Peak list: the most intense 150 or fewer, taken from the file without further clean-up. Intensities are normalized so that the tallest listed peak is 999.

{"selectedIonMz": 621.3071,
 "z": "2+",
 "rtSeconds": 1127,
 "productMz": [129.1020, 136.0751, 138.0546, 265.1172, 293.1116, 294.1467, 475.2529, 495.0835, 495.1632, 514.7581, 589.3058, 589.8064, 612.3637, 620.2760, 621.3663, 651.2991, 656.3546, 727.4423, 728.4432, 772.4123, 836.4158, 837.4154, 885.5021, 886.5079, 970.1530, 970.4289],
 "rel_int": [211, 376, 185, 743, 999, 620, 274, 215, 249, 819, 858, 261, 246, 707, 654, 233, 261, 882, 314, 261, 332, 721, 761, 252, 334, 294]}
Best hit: YEIGKIEDM[Oxidation]K
Match confidence: fairly high
Mods: oxidation on M9 | Elemental formula: C54H88N12O19S | Monoisotopic mass: 1240.6009 Da | Precursor error: -1.0 ppm | Explained intensity: 51% | Backbone bonds with an ion: 4 of 9 | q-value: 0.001 | Protein: MORN repeat-containing protein (SS50377_17979, V6LDT1) | Protein's organism: Spironucleus salmonicida | Stretches of unproven order: Y1-E2, G4-K5, I6-D8, M9-K10
Assignments: y1-H2O at 129.1020, Imm-Y at 136.0751, a2 at 265.1172, b2 at 293.1116, y2 at 294.1467, y8²⁺ at 475.2529, parent-CH4SO²⁺ at 589.3058, parent-CH4SO²⁺+i at 589.8064, y5 at 651.2991, y7-CH4SO at 772.4123, y7 at 836.4158, y8-CH4SO at 885.5021, y8-CH4SO+i at 886.5079

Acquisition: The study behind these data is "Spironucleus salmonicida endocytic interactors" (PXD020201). The origin of the sample is Spironucleus salmonicida. Recorded for this sample: extract: native anti-HA co-immunoprecipitation eluate. Digested with trypsin. Analysis was carried out on Orbitrap Fusion Lumos.